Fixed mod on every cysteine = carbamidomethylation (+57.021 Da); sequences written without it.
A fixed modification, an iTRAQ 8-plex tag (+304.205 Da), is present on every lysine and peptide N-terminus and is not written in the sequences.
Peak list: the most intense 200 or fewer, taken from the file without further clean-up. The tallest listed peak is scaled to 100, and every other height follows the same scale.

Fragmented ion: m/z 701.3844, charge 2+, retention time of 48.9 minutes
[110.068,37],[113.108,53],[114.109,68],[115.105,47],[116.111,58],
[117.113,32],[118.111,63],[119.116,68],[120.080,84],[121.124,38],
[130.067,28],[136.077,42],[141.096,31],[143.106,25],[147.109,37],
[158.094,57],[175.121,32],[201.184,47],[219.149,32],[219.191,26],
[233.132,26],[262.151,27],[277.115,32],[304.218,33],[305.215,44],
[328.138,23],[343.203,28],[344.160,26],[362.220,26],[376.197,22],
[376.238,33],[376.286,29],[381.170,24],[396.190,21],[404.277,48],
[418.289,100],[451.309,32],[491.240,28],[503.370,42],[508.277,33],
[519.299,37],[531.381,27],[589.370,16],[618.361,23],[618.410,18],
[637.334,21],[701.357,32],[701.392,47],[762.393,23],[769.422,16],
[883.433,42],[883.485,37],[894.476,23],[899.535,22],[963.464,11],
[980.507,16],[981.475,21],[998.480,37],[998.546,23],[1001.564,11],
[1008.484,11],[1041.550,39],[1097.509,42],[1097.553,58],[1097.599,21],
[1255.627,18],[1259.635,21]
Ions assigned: 113.108 -> reporter; 114.109 -> reporter; 115.105 -> reporter; 116.111 -> reporter; 117.113 -> reporter; 118.111 -> reporter; 119.116 -> reporter; 158.094 -> y1-NH3; 175.121 -> y1; 262.151 -> y2; 343.203 -> y3-H2O; 376.286 -> a1; 404.277 -> b1; 491.240 -> y8-NH3++; 508.277 -> y4; 519.299 -> b2; 618.361 -> b3; 637.334 -> y5; 883.485 -> y7; 894.476 -> b5; 981.475 -> y8-NH3; 998.480 -> y8; 1041.550 -> b6
Top candidate: VDVFEFVSR (0.99)
Mods: only the fixed ones; Chemical formula: C58[13C]7H100N15[15N]O18; Monoisotopic mass: 1400.7607 Da; Share of listed intensity explained: 40%; Measured neutral mass: 1400.754 Da; Stretches of unproven order: none

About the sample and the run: Organism of origin: Rattus norvegicus. Sample details: strain: Sprague-Dawley; material: whole brain tissue; time: 24 h after surgery; mixed groups: cecal ligation and puncture sepsis and sham surgery. The digest was prepared with trypsin. MS used: TripleTOF 5600.